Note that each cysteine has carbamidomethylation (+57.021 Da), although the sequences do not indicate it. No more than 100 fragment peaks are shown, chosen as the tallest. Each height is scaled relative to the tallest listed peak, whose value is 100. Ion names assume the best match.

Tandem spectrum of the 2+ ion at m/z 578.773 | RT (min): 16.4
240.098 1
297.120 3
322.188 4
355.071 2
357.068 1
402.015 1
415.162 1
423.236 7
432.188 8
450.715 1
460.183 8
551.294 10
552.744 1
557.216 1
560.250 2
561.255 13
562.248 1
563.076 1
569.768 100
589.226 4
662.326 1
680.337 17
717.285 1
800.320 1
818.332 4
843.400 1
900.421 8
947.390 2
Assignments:
b2-NH3	240.098
b3-NH3	297.120
y2	322.188
y3	423.236
y7 2+	450.715
b4-NH3	460.183
y4	551.294
precursor-H2O 2+	569.768
b5-NH3	589.226
y5-H2O	662.326
y5	680.337
b6-NH3	717.285
b7-NH3	818.332
y6	843.400
y7	900.421
Putative peptide: QQGYEQTFR (99%)
Mods: none
Chemical formula: C50H73N15O17
Monoisotopic mass: 1155.5309 Da
Explained intensity: 82%
Cleavages seen: 6 of 8
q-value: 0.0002

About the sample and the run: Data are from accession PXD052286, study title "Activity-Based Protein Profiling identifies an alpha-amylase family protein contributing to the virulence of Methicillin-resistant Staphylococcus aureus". The material is from Staphylococcus aureus. Activity-based protein profiling was used to find active retaining glycosidases in methicillin-resistant Staphylococcus aureus as possible drug targets. Live USA300 JE2 cells were labelled with a cocktail of three biotinylated glycosidase probes or with DMSO vehicle, in three biological replicates, and the probe-bound proteins were enriched on streptavidin and identified by LC-MS/MS. Candidate enzymes were then tested by CRISPRi silencing for growth, biofilm formation and virulence. Sample conditions: strain: USA300 JE2; material: cells; medium: tryptic soy agar with 100 mM MgCl2; time: 24 h growth; extract: streptavidin enrichment of probe-labelled proteins. The peptides result from digestion with trypsin. Acquisition details: instrument LTQ Orbitrap, fragmentation CID.